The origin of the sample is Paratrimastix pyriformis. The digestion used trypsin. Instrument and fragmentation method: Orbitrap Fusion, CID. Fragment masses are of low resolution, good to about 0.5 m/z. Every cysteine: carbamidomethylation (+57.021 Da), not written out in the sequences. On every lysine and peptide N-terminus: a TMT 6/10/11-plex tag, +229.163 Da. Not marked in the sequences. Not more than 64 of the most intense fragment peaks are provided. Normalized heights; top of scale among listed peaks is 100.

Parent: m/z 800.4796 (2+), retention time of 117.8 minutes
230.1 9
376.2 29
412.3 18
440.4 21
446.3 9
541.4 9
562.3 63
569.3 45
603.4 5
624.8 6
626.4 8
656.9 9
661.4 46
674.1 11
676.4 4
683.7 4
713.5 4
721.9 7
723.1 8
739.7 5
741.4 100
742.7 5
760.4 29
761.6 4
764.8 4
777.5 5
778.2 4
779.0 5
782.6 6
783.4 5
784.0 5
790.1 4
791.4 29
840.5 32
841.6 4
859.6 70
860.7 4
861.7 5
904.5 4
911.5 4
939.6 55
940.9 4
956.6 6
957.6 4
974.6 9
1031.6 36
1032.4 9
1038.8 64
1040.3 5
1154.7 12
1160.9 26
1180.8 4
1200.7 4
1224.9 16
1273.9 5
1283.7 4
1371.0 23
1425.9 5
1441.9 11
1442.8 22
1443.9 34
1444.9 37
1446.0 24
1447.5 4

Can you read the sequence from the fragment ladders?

The precursor sits at m/z 800.4796 with charge 2+, so the neutral mass is 1598.945 Da.

The y-ion series, read from the C-terminus, with a start of 19.018 (water plus a proton):
y1 376.2: +357.2 = K(+229.16)
y2 562.3: +186.1 = W
y3 661.4: +99.1 = V
y4 760.4: +99.0 = V
y5 859.6: +99.2 = V
y6 974.6: +115.0 = D
y7 1031.6: +57.0 = G
y8 1160.9: +129.3 = E
y9 1273.9: +113.0 = L/I
Last y -> MH+ (whole peptide): 326.1 = P with the terminal +229.16

b ions: N-terminus first, starting mass one proton (1.007):
b2 440.4: +439.4 = a gap that fits L/I + P, after taking off the terminal +229.16 (order open)
b3 569.3: +128.9 = E
b4 626.4: +57.1 = G
b5 741.4: +115.0 = D
b6 840.5: +99.1 = V
b7 939.6: +99.1 = V
b8 1038.8: +99.2 = V
b9 1224.9: +186.1 = W
Gap from the last b ion to MH+ - H2O: 357.0 = K(+229.16)

The peptide matched here is PIEGDVVVWK; its mass is calculated as 1598.944 Da. These steps cannot tell L from I.

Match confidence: 0.99
What each peak is: 376.2 is y1 | 412.3 is a2 | 440.4 is b2 | 541.4 is a3 | 562.3 is y2 | 569.3 is b3 | 626.4 is b4 | 661.4 is y3 | 713.5 is a5 | 741.4 is b5 | 760.4 is y4 | 791.4 is prec-H2O++ | 840.5 is b6 | 859.6 is y5 | 860.7 is y5 isotope | 911.5 is a7 | 939.6 is b7 | 956.6 is y6-H2O | 974.6 is y6 | 1031.6 is y7 | 1038.8 is b8 | 1160.9 is y8 | 1224.9 is b9 | 1273.9 is y9